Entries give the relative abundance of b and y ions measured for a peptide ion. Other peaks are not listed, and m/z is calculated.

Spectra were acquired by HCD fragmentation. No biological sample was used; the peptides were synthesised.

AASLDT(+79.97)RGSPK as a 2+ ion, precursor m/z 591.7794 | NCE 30
143.081 32 b2
147.113 11 y1
230.114 30 b3
244.166 100 y2
331.198 9 y3
388.219 6 y4
420.684 4 y7 2+
458.225 11 b5
477.226 12 y8 2+
520.742 55 y9 2+
544.320 18 y5
556.261 22 y10 2+
795.340 5 b7
840.361 17 y7
852.361 8 b8
939.393 46 b9
953.445 9 y8
1036.446 3 b10
1040.477 19 y9

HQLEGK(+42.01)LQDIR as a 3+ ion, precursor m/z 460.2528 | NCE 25
175.119 10 y1
266.125 12 b2
266.148 4 y4 2+
288.203 55 y2
322.690 17 y5 2+
368.193 26 b6 2+
379.209 8 b3
403.230 38 y3
407.743 3 y6 2+
424.735 3 b7 2+
436.253 2 y7 2+
508.251 12 b4
531.289 100 y4
546.278 2 b9 2+
565.273 10 b5
644.373 78 y5
735.378 71 b6
814.478 1 y6
848.462 11 b7
871.500 4 y7

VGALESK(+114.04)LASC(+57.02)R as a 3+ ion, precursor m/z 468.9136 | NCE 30
157.097 29 b2
175.119 9 y1
228.134 22 b3
335.150 8 y2
341.218 3 b4
422.182 59 y3
424.724 6 y6 2+
468.240 18 y7 2+
470.261 5 b5
493.219 100 y4
532.761 7 y8 2+
589.303 17 y9 2+
606.303 73 y5
615.811 3 b11 2+
624.822 14 y10 2+
653.333 22 y11 2+
799.431 4 b7
848.441 11 y6
935.473 33 y7
1064.515 18 y8

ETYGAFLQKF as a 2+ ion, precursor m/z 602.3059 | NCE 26
166.086 45 y1
231.098 28 b2
294.181 73 y2
341.700 2 y5 2+
377.218 1 y6 2+
394.161 2 b3
405.729 2 y7 2+
422.240 30 y3
451.182 3 b4
487.261 41 y8 2+
519.766 1 b9 2+
522.219 7 b5
535.324 42 y4
537.785 4 y9 2+
669.288 6 b6
682.392 90 y5
753.429 31 y6
782.372 7 b7
810.451 100 y7
973.514 82 y8
1038.526 2 b9
1074.562 5 y9

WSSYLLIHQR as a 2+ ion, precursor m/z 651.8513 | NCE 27
175.119 15 y1
274.119 29 b2
303.178 35 y2
361.151 8 b3
440.236 82 y3
471.780 16 y7 2+
515.296 48 y8 2+
553.320 75 y4
558.812 46 y9 2+
637.298 7 b5
666.405 85 y5
779.489 71 y6
942.552 42 y7
1000.525 6 b8
1029.584 100 y8
1116.616 61 y9

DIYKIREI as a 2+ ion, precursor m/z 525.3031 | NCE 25
132.102 1 y1
229.118 25 b2
329.716 6 y5 2+
392.182 7 b3
395.235 3 b6 2+
411.248 100 y6 2+
417.246 16 y3
459.756 12 b7 2+
467.790 28 y7 2+
520.277 2 b4
530.330 48 y4
633.361 4 b5
658.425 46 y5
789.462 3 b6
821.488 66 y6